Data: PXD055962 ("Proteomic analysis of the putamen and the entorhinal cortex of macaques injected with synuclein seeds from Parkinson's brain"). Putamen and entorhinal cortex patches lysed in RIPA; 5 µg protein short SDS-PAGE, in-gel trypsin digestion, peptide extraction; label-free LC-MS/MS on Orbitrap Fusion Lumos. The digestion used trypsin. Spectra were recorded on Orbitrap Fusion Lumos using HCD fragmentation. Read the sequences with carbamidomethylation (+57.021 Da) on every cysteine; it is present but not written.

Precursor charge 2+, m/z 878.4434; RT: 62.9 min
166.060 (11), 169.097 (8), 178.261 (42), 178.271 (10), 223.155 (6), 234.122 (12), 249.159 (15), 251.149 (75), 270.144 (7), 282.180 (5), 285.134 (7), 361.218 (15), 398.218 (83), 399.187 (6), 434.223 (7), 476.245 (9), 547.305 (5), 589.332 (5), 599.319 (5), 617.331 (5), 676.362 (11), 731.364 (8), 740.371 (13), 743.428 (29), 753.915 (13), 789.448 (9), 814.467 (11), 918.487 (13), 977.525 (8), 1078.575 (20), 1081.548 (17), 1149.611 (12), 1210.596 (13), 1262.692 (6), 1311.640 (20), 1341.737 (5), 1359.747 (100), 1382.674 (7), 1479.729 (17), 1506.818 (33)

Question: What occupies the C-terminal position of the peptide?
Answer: Arginine, i.e. R.

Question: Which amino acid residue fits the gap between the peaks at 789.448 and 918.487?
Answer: gap=129.039; residue=glutamate (E); residue mass=129.043

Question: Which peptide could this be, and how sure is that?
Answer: LYPATEYEISLN[Deamidated]SVR
Confidence: 99%
Next best: nothing close

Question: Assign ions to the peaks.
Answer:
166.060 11 unassigned
169.097 8 unassigned
178.261 42 unassigned
178.271 10 unassigned
223.155 6 unassigned
234.122 12 unassigned
249.159 15 a2
251.149 75 unassigned
270.144 7 internal PAT
282.180 5 unassigned
285.134 7 unassigned
361.218 15 y3
398.218 83 unassigned
399.187 6 internal PATE
434.223 7 unassigned
476.245 9 y4
547.305 5 unassigned
589.332 5 y5
599.319 5 unassigned
617.331 5 unassigned
676.362 11 y6
731.364 8 y13-H2O++
740.371 13 y13++
743.428 29 unassigned
753.915 13 unassigned
789.448 9 y7
814.467 11 unassigned
918.487 13 y8
977.525 8 unassigned
1078.575 20 unassigned
1081.548 17 y9
1149.611 12 unassigned
1210.596 13 y10
1262.692 6 unassigned
1311.640 20 y11
1341.737 5 unassigned
1359.747 100 unassigned
1382.674 7 y12
1479.729 17 y13
1506.818 33 unassigned

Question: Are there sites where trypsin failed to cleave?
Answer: No missed cleavages.